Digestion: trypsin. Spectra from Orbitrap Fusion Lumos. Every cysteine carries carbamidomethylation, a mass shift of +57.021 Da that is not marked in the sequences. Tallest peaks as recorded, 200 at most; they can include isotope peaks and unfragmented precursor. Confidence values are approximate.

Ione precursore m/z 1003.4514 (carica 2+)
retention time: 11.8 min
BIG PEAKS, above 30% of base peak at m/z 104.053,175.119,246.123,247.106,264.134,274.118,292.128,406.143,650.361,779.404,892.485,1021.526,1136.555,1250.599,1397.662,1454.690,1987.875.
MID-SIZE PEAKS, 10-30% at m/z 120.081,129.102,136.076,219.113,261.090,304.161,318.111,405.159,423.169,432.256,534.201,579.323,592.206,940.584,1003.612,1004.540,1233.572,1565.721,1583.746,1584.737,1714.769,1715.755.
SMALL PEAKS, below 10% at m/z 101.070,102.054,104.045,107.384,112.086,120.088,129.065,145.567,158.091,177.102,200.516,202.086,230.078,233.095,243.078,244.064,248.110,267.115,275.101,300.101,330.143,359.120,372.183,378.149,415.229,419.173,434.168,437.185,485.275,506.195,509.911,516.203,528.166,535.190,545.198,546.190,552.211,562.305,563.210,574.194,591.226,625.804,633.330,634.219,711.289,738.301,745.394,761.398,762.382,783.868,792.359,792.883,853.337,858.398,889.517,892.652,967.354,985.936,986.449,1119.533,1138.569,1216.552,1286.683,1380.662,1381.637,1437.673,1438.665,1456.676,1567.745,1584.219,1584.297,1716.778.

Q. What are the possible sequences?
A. QYMEGFNDELEAFKER, 99%

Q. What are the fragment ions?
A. 1454.690 = y12, 1250.599 = y10, 264.134 = a2, 1021.526 = y8, 650.361 = y5, 892.485 = y7, 1136.555 = y9, 292.128 = b2, 779.404 = y6, 274.118 = b2-H2O, 1397.662 = y11, 175.119 = y1, 104.053 = M immonium, 406.143 = b3-NH3, 579.323 = y4, 1233.572 = y10-NH3, 261.090 = internal ME, 423.169 = b3, 318.111 = internal MEG, 432.256 = y3, 1565.721 = y13-H2O, 304.161 = y2, 1714.769 = y14, 219.113 = internal AF, 136.076 = Y immonium, 120.081 = F immonium, 534.201 = b4-H2O, 405.159 = b3-H2O, 592.206 = b5-NH3, 275.101 = b2-NH3, 967.354 = b8-H2O, 1119.533 = y9-NH3, 633.330 = y5-NH3, 1438.665 = y12-NH3 13C, 101.070 = a1, 300.101 = internal MEG-H2O, 1437.673 = y12-NH3, 591.226 = b5-H2O, 415.229 = y3-NH3, 230.078 = internal ND, 552.211 = b4, 761.398 = y6-H2O, 762.382 = y6-NH3, 359.120 = internal NDE, 434.168 = internal GFND, 102.054 = E immonium, 233.095 = internal ME-CO, 625.804 = y10++, 158.091 = y1-NH3, 243.078 = internal ME-H2O, 112.086 = R-NH3 immonium

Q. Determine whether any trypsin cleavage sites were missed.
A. missed=1; after K14.

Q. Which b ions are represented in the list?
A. b2, b3 and b4.